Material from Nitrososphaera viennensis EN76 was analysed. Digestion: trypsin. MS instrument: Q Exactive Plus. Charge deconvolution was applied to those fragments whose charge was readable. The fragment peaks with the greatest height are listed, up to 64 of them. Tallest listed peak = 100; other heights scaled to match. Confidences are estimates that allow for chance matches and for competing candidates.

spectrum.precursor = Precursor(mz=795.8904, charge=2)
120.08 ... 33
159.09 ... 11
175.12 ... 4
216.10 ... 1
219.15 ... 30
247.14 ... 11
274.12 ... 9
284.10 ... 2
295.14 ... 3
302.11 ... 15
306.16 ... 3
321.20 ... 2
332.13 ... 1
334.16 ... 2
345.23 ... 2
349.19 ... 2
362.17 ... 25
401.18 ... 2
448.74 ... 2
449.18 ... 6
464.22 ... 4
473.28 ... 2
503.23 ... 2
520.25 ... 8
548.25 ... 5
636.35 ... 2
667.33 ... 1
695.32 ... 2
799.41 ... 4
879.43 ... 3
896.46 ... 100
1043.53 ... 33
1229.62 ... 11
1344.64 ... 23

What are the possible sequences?
FVDWFPYYQGIR
Est. probability: 99%
Alternatives: none close

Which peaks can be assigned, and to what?
120.08 immonium F | 159.09 immonium W | 175.12 y1 | 219.15 a2 | 247.14 b2 | 274.12 internal DW-CO | 302.11 internal DW | 306.16 internal WF-CO | 334.16 internal WF | 345.23 y3 | 362.17 b3 | 401.18 internal VDW | 448.74 y7²⁺ | 449.18 internal DWF | 473.28 y4 | 520.25 a4 | 548.25 b4 | 636.35 y5 | 667.33 a5 | 695.32 b5 | 799.41 y6 | 879.43 y7-NH3 | 896.46 y7 | 1043.53 y8 | 1229.62 y9 | 1344.64 y10

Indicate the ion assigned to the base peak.
The ion at m/z 896.46 is y7, corresponding to the last 7 residues (PYYQGIR), charge 1+.

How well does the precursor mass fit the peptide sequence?
-0.3 ppm, based on a calculated m/z of 795.8906.

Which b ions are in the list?
b2, b3, b4 and b5.

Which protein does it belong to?
6-hydroxymethyl-7,8-dihydropterin pyrophosphokinase (mptE, A0A060HSY3), residues 3 to 14.